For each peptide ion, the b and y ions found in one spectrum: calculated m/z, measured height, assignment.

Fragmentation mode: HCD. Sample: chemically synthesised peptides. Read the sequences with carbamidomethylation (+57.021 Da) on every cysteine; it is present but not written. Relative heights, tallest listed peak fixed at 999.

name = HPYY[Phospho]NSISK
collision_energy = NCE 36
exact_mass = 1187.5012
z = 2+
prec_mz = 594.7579
Mass | RelativeIntensity | annotation
234.145 | 999 | y(2)
235.119 | 939 | b(2)
526.228 | 490 | y(8)²⁺
147.113 | 410 | y(1)
1051.450 | 320 | y(8)
954.397 | 240 | y(7)
791.333 | 160 | y(6)
842.287 | 120 | b(6)
434.261 | 100 | y(4)
755.255 | 90 | b(5)
398.182 | 80 | b(3)
548.304 | 80 | y(5)
347.229 | 70 | y(3)
421.647 | 70 | b(6)²⁺
955.371 | 70 | b(7)
641.212 | 50 | b(4)
477.702 | 20 | y(7)²⁺
1042.403 | 20 | b(8)
378.131 | 10 | b(5)²⁺
//

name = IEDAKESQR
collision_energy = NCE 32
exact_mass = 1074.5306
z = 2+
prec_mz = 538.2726
Mass | RelativeIntensity | annotation
833.411 | 999 | y(7)
481.731 | 799 | y(8)²⁺
519.252 | 490 | y(4)
417.209 | 450 | y(7)²⁺
718.384 | 380 | y(6)
358.161 | 360 | b(3)
243.134 | 340 | b(2)
962.454 | 330 | y(8)
647.347 | 310 | y(5)
390.210 | 290 | y(3)
359.696 | 280 | y(6)²⁺
175.119 | 140 | y(1)
324.177 | 50 | y(5)²⁺
//

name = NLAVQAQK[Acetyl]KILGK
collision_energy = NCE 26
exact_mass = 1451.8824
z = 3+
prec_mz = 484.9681
Mass | RelativeIntensity | annotation
613.385 | 999 | y(11)²⁺
577.866 | 330 | y(10)²⁺
228.134 | 180 | b(2)
528.332 | 160 | y(9)²⁺
299.171 | 80 | b(3)
464.303 | 70 | y(8)²⁺
204.134 | 60 | y(2)
669.927 | 50 | y(12)²⁺
927.599 | 50 | y(8)
317.218 | 40 | y(3)
147.113 | 20 | y(1)
430.302 | 20 | y(4)
558.397 | 20 | y(5)
728.503 | 20 | y(6)
856.561 | 20 | y(7)
1055.657 | 20 | y(9)
//

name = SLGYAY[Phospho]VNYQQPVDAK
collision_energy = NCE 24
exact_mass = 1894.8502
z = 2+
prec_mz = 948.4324
Mass | RelativeIntensity | annotation
529.298 | 999 | y(5)
1062.521 | 519 | y(9)
1161.590 | 380 | y(10)
1475.657 | 370 | y(12)
1404.620 | 330 | y(11)
848.374 | 300 | y(14)²⁺
333.177 | 250 | y(3)
1367.567 | 220 | b(11)
785.415 | 200 | y(7)
657.357 | 190 | y(6)
834.343 | 190 | b(7)
218.150 | 170 | y(2)
735.275 | 160 | b(6)
258.145 | 150 | b(3)
819.864 | 140 | y(13)²⁺
1111.450 | 110 | b(9)
201.123 | 100 | b(2)
421.208 | 100 | b(4)
492.245 | 100 | b(5)
1239.508 | 60 | b(10)
147.113 | 50 | y(1)
904.916 | 50 | y(15)²⁺
1563.688 | 50 | b(13)
738.332 | 40 | y(12)²⁺
432.245 | 20 | y(4)
1695.741 | 20 | y(14)
//